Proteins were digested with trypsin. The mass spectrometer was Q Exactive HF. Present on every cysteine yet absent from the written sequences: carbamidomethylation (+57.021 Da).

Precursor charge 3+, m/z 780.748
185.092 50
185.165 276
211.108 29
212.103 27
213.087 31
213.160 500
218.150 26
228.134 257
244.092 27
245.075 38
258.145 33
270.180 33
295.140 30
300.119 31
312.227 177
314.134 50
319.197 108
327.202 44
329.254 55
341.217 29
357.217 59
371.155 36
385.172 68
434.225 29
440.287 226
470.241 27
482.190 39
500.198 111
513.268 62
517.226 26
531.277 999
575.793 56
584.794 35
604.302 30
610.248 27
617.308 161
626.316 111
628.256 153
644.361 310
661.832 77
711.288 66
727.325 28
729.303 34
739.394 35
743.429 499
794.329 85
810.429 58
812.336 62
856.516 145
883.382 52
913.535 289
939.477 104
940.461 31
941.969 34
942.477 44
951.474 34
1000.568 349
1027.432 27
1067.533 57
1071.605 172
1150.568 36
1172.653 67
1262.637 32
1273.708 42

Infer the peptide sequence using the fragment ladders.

From precursor m/z 780.748 and charge 3+, the neutral mass comes to 2339.222 Da.

The y ladder begins at 19.018 (water plus a proton) and is read from the C-terminus:
y2 218.150: +199.132 = a gap consistent with A + K
y3 319.197: +101.047 = T
y4 434.225: +115.028 = D
y5 531.277: +97.052 = P
y6 644.361: +113.084 = L/I
y7 743.429: +99.068 = V
y8 856.516: +113.087 = L/I
y9 913.535: +57.019 = G
y10 1000.568: +87.033 = S
y11 1071.605: +71.037 = A
y12 1172.653: +101.048 = T
y13 1273.708: +101.055 = T
Last y ion to whole peptide (MH+): 1066.52 = a stretch of undetermined residues

We read the b series from the N-terminus, starting from a proton (1.007):
b2 213.160: +212.153 = a gap consistent with L/I + V
b3 312.227: +99.067 = V
b4 440.287: +128.060 = Q
b? 739.394: +299.107 = a stretch of undetermined residues
b? 810.429: +71.035 = A
b? 939.477: +129.048 = E
b? 1067.533: +128.056 = Q

Result: <gap 212.153>VQ<gap 299.107>AEQTTASGLVLPDT<gap 199.132>, incomplete where a mass is shown. L is written for L/I.

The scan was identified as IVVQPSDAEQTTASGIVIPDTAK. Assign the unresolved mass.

212.153 = IV (calculated 212.152)
299.107 = PSD (calculated 299.112)
199.132 = AK (calculated 199.132)
Whole peptide: calculated 2339.222 Da, measured 2339.222.

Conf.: near certain
Labelled peaks:
185.092 → int(PS)
185.165 → a2
213.087 → int(PD)
213.160 → b2
218.150 → y2
228.134 → int(VQ)
258.145 → int(SGI)
270.180 → int(GIV)
300.119 → int(PSD)
312.227 → b3
314.134 → int(PDT)
319.197 → y3
327.202 → int(VVQ)
371.155 → int(PSDA)
385.172 → int(PDTA)
434.225 → y4
440.287 → b4
500.198 → int(PSDAE)
513.268 → y5-H2O
531.277 → y5
628.256 → int(PSDAEQ)
644.361 → y6
739.394 → b7
743.429 → y7
810.429 → b8
856.516 → y8
913.535 → y9
939.477 → b9
941.969 → y19-H2O 2+
942.477 → y19-H2O 2+ isotope
1000.568 → y10
1067.533 → b10
1071.605 → y11
1150.568 → b11-H2O
1172.653 → y12
1273.708 → y13